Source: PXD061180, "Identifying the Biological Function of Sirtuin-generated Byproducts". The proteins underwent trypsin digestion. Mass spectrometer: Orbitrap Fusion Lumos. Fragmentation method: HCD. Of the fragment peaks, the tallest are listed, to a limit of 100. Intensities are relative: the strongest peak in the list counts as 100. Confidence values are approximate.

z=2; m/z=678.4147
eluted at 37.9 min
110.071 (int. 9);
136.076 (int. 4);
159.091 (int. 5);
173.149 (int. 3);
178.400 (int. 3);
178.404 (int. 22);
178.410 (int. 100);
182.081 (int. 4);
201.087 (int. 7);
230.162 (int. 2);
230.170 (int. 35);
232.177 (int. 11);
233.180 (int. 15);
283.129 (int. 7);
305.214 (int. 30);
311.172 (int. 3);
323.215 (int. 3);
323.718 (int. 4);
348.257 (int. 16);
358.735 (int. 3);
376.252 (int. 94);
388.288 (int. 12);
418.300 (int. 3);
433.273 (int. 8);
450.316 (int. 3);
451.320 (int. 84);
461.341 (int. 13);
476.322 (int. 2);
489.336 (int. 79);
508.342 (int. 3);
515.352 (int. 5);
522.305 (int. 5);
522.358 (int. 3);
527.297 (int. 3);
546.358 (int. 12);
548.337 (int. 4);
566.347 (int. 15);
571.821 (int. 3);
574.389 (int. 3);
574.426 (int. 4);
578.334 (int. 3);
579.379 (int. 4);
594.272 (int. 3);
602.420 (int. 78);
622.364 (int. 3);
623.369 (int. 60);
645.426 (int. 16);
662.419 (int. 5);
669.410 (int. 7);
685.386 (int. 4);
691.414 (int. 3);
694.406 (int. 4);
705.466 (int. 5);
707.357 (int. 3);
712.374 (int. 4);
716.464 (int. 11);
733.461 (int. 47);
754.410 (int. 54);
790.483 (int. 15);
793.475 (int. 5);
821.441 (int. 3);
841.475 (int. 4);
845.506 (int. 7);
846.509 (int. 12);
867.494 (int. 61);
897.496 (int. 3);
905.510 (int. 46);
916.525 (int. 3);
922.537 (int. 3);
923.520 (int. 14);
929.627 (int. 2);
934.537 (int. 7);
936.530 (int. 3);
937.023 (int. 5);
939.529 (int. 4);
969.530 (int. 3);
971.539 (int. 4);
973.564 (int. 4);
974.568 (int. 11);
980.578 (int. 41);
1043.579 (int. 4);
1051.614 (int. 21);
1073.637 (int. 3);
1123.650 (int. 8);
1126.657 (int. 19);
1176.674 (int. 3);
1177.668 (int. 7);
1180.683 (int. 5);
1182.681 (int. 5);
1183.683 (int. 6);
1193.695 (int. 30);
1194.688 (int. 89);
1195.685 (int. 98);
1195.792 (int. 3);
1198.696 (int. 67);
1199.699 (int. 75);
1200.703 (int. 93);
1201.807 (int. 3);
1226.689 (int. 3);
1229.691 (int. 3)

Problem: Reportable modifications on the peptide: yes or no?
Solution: Yes, the peptide has a TMTpro tag on the N-terminus and a TMTpro tag on K7.

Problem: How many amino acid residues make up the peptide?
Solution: 7 residues.

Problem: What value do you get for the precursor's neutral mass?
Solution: Mass (neutral) 1354.815 Da, computed as (m/z − 1.00728) × 2.

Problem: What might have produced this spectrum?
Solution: {"[TMTpro]-AILMGDK[TMTpro]": "95%", "[TMTpro]-ALLMGDK[TMTpro]": "5%"}

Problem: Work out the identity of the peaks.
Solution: 451.320 = y1 | 566.347 = y2 | 623.369 = y3 | 754.410 = y4 | 867.494 = y5 | 980.578 = y6 | 376.252 = b1 | 489.336 = b2 | 602.420 = b3 | 733.461 = b4 | 790.483 = b5 | 905.510 = b6 | 548.337 = y2-H2O | 348.257 = a1 | 461.341 = a2 | 574.426 = a3 | 705.466 = a4 | 669.410 = precursor-H2O^2 | 305.214 = tag ion